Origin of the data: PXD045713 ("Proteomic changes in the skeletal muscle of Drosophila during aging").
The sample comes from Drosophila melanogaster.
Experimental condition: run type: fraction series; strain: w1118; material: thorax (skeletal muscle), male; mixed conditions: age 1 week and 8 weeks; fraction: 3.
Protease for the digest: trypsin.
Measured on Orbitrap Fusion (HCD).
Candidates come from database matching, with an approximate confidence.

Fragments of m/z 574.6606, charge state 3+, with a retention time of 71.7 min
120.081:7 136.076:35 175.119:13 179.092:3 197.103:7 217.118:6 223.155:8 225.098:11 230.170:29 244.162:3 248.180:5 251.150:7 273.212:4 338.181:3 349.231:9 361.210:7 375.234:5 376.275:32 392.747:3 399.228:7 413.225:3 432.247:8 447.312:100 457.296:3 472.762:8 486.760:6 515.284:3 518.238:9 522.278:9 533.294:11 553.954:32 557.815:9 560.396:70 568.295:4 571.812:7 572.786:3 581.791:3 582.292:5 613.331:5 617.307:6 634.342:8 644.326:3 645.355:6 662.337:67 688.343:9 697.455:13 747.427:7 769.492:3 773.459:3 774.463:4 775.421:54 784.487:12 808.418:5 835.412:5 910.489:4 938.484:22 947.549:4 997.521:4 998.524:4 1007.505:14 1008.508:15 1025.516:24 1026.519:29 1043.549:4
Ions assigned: {"447.312": "y2", "560.396": "y3", "662.337": "b4", "775.421": "b5", "136.076": "Imm-Y", "376.275": "y1", "1026.519": "b7 iso1", "230.170": "intact tag", "1025.516": "b7", "938.484": "b6", "1008.508": "b7-H2O iso1", "1007.505": "b7-H2O", "697.455": "y4", "784.487": "y5", "533.294": "b3", "225.098": "int. SH", "349.231": "y4++", "223.155": "int. HL-CO", "634.342": "a4", "432.247": "b2", "361.210": "b1", "197.103": "int. SH-CO", "251.150": "int. HL", "747.427": "a5", "910.489": "a6", "998.524": "a7 iso1", "947.549": "y6", "997.521": "a7", "515.284": "b3-H2O", "338.181": "int. SHL", "392.747": "y5++", "572.786": "b8-H2O++", "644.326": "b4-H2O", "581.791": "b8++"}
Candidates, best first:
#1 (+229.16)-MATELYSHLAK(+229.16), 0.99
Formula: C72[13C]8H130N16[15N]2O21S | Bond coverage: 10 of 10 | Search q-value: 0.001 | Protein's organism: Drosophila melanogaster | Precursor neutral mass: 1720.960 Da